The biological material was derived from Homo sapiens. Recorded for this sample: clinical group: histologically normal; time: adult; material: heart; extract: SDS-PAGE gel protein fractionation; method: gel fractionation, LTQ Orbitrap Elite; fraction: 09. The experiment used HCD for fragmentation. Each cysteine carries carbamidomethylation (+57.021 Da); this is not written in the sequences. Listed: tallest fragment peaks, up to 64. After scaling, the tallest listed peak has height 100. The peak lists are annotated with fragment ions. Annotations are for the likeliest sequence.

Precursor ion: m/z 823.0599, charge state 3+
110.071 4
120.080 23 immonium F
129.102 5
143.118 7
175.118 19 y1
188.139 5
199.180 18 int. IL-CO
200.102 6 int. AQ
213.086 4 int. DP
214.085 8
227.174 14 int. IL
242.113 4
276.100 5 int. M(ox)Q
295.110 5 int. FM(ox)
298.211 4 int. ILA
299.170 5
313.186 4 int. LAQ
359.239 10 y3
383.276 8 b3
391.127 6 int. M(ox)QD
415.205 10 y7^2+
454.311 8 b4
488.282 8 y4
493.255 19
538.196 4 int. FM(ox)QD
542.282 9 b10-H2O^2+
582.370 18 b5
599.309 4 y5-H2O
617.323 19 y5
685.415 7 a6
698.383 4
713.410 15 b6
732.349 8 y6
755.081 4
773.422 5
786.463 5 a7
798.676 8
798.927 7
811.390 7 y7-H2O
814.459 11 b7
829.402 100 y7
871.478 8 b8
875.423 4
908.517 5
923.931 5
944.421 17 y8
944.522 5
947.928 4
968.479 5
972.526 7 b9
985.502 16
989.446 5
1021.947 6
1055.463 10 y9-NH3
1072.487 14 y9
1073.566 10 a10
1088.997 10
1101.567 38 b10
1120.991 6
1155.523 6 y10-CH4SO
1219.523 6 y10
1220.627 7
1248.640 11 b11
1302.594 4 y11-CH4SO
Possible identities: {"RILAQMTGTEFM(ox)QDPDEEALR": "99%"}
Chemical formula: C103H167N29O37S2 | Bonds covered: 17 of 20 | Protein match: LIM domain-binding protein 3 (LDB3, O75112) | Protein positions: 276-296